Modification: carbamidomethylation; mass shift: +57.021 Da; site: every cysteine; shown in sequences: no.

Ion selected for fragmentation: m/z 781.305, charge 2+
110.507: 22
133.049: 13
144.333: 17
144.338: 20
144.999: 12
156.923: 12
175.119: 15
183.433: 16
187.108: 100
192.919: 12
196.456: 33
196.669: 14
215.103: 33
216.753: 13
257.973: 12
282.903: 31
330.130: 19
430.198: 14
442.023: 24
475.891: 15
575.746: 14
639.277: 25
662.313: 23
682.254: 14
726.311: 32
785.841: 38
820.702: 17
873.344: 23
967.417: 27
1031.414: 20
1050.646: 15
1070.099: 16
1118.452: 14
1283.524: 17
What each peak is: [(175.119, "y1 +R"), (639.277, "y5"), (726.311, "y6 +S"), (873.344, "y7 +M[Oxidation]"), (1031.414, "y9 +GT"), (1118.452, "y10 +S"), (215.103, "b2 +DV"), (330.130, "b3 +D"), (662.313, "y6-64"), (967.417, "y9-64"), (1283.524, "y12-64"), (187.108, "a2")]
Sequence: DVDNSGTM[Oxidation]SSTEM[Oxidation]R
Match confidence: 99%
Molecular formula: C57H96N18O29S2
Bond coverage: 8 of 13
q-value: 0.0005
Taxon: Sparus aurata
Residues the ladder does not order: D1-V2, G6-T7, S10-M13

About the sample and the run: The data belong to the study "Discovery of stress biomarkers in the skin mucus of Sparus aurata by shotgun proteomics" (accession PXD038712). Species of origin: Sparus aurata. Sample details: material: skin mucus; treatment: hypoxia. Proteins were proteolysed with trypsin. Measured on Q Exactive.